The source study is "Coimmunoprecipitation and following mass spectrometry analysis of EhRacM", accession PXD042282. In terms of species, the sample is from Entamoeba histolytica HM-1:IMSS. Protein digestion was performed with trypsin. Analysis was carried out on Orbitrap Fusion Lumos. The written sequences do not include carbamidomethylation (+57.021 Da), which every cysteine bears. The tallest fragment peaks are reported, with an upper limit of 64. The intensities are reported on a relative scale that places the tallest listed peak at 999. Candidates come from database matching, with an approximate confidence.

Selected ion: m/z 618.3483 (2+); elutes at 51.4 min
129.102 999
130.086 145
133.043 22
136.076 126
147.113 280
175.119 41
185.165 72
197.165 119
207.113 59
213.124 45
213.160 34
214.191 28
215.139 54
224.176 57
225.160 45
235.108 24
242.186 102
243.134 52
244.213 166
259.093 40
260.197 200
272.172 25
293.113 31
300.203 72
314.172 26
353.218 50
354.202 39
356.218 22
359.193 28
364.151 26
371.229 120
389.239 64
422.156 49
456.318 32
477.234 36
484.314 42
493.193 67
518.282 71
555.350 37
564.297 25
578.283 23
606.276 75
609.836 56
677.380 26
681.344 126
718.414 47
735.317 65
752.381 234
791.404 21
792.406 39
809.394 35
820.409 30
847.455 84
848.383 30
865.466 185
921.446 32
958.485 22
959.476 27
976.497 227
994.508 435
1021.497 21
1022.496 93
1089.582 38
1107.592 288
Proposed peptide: KLEIAYEEIK, probability 99%
Calculated mass: 1234.6809 Da
Observed mass: 1234.682 Da
Order taken from the database: none
Marked peaks: 129.102 y(1)-H2O | 130.086 y(1)-NH3 | 136.076 imm Y | 147.113 y(1) | 207.113 int. AY-CO | 214.191 a(2) | 215.139 int. LE-CO | 224.176 b(2)-H2O | 225.160 b(2)-NH3 | 235.108 int. AY | 242.186 b(2) | 243.134 int. LE | 259.093 int. EE | 260.197 y(2) | 293.113 int. YE | 314.172 int. EIA | 353.218 b(3)-H2O | 354.202 b(3)-NH3 | 356.218 int. LEI | 364.151 int. AYE | 371.229 b(3) | 389.239 y(3) | 422.156 int. YEE | 456.318 a(4) | 477.234 int. EIAY | 484.314 b(4) | 493.193 int. AYEE | 518.282 y(4) | 555.350 b(5) | 609.836 precursor-NH3^2 | 681.344 y(5) | 718.414 b(6) | 752.381 y(6) | 847.455 b(7) | 865.466 y(7) | 958.485 b(8)-H2O | 959.476 b(8)-NH3 | 976.497 b(8) | 994.508 y(8) | 1089.582 b(9) | 1107.592 y(9)